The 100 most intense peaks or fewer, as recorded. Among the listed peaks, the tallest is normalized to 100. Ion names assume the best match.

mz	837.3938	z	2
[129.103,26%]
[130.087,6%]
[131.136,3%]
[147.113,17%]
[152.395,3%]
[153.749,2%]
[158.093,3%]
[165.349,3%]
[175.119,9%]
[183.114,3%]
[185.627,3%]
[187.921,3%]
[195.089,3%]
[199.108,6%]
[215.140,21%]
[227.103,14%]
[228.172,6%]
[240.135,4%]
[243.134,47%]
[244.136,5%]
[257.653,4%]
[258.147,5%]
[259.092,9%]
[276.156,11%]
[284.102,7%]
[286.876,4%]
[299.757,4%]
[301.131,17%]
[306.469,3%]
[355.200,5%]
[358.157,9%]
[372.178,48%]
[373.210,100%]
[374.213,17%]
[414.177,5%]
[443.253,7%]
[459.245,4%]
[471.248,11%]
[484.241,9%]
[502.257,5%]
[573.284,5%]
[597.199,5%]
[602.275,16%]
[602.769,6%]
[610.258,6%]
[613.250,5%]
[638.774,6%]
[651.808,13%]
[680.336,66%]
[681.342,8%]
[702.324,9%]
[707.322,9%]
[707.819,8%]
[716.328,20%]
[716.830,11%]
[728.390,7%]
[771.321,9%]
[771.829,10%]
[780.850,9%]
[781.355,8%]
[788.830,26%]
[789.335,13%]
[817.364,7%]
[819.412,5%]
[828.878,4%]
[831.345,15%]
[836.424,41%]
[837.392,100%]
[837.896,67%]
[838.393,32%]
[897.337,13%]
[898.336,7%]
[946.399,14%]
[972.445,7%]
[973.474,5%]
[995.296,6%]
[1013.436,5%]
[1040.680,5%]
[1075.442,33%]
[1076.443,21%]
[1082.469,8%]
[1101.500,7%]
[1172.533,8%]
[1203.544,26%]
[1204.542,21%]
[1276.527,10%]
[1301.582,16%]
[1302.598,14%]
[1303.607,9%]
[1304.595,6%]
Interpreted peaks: 147.11 -> y1 | 276.16 -> y2 | 373.21 -> y3 | 502.26 -> y4 | 573.28 -> y5 | 702.32 -> y6 | 817.36 -> y7 | 946.40 -> y8 | 1075.44 -> y9 | 1203.54 -> y10 | 602.28 -> y10++ | 651.81 -> y11++ | 716.33 -> y12++ | 780.85 -> y13++ | 243.13 -> b2 | 372.18 -> b3 | 471.25 -> b4 | 728.39 -> b6 | 972.45 -> b8 | 1101.50 -> b9 | 1172.53 -> b10 | 1301.58 -> b11 | 129.10 -> y1-H2O | 130.09 -> y1-NH3 | 258.15 -> y2-H2O | 355.20 -> y3-H2O | 484.24 -> y4-H2O | 707.32 -> y12-H2O++ | 215.14 -> a2 | 443.25 -> a4 | 828.88 -> prec-NH3++ | 837.39 -> prec++ | 199.11 -> EP-CO internal | 227.10 -> EP internal | 228.17 -> VK internal | 259.09 -> EE internal | 244.14 -> b2 iso1 | 374.21 -> y3 iso1 | 707.82 -> y12-H2O++ iso1 | 716.83 -> y12++ iso1 | 781.36 -> y13++ iso1 | 837.90 -> prec++ iso1 | 838.39 -> prec++ iso2 | 1076.44 -> y9 iso1 | 1204.54 -> y10 iso1
Suggested sequence: IEEVKEEDEAEPEK - 0.99
Mods: none
Intensity explained: 68%
Bonds covered: 13 of 13
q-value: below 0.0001
Order taken from the database: none

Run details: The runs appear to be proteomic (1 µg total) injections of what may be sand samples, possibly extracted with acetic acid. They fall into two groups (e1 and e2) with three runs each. The digestion used trypsin. How were the ions fragmented? By HCD.